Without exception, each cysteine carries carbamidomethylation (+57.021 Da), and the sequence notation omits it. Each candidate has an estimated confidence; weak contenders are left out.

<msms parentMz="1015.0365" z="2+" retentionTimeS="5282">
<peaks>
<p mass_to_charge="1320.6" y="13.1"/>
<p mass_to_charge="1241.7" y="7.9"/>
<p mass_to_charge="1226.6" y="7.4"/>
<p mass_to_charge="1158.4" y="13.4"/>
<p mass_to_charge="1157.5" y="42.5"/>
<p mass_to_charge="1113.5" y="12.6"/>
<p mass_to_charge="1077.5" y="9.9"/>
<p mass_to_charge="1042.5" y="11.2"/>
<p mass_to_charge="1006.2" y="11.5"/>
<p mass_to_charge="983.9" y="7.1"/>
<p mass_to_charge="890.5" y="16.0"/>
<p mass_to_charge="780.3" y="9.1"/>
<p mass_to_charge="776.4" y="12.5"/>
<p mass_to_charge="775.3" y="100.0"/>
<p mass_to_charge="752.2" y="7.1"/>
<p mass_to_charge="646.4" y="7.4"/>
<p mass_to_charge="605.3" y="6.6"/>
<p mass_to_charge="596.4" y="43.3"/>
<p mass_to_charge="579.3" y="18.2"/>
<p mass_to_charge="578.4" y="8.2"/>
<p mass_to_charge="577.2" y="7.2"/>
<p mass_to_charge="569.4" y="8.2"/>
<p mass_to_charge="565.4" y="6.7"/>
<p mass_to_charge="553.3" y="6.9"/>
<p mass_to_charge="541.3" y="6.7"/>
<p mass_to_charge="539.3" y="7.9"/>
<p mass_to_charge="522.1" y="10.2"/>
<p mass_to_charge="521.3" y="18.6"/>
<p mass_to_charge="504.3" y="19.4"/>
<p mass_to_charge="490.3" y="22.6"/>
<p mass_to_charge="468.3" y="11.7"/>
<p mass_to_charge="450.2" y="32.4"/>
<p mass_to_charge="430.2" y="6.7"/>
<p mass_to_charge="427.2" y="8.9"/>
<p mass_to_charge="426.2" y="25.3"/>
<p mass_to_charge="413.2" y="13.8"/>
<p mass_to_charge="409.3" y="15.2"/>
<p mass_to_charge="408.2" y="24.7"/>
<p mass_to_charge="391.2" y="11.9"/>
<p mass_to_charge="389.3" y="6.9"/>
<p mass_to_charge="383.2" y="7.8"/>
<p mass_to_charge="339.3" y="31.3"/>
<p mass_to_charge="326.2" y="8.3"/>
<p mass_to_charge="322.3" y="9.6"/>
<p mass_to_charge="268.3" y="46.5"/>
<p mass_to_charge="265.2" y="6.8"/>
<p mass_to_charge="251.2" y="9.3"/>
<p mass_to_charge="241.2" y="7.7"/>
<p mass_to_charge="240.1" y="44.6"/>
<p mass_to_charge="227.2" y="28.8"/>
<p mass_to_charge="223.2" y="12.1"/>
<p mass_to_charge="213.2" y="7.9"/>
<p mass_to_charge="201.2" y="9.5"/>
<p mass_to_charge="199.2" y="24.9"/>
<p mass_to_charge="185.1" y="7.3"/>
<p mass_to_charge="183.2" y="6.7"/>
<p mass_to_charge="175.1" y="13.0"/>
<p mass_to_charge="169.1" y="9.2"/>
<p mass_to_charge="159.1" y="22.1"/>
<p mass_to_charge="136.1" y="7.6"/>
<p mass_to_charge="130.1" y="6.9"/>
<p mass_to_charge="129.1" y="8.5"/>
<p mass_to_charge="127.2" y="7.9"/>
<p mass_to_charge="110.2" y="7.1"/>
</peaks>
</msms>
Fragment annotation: y1 +R 175.1, y4 +STS 450.2, y5 +D 565.4, y7 +PL 775.3, y8 +D 890.5, y11 +PAV 1157.5, y12 +Y 1320.6, b2 +(+26.02)-QI 268.3, b3 +A 339.3, b4 +S 426.2, b5 +L 539.3, b6 +G 596.4, y10-H2O 1042.5, b2-NH3 251.2, b4-H2O 408.2, b5-H2O 521.3, b6-H2O 578.4, b6-NH3 579.3, a1 127.2, a2 240.1, prec-H2O^2 1006.2, immonium Y 136.1, b4 M+1 427.2, y7 M+1 776.4, y11 M+1 1158.4
Interpretation: (+26.02)-QIASLGIYPAVDPLDSTSR - highly likely
PTMs: an acetaldehyde adduct on the N-terminus; Theoretical neutral mass: 2028.0528 Da; Measured neutral mass: 2028.058 Da; Residues whose order the peaks leave open: Q1-I2, P9-V11, P13-L14, S16-S18

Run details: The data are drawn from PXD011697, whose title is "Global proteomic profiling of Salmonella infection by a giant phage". The sample under study is from Salmonella phage SPN3US. Conditions of this sample: material: cells; medium: M9CA medium with glucose. Proteins were subjected to digestion with trypsin. The peptides were measured on Orbitrap Fusion Lumos. Low-resolution MS/MS; allow 0.5 m/z on fragment masses.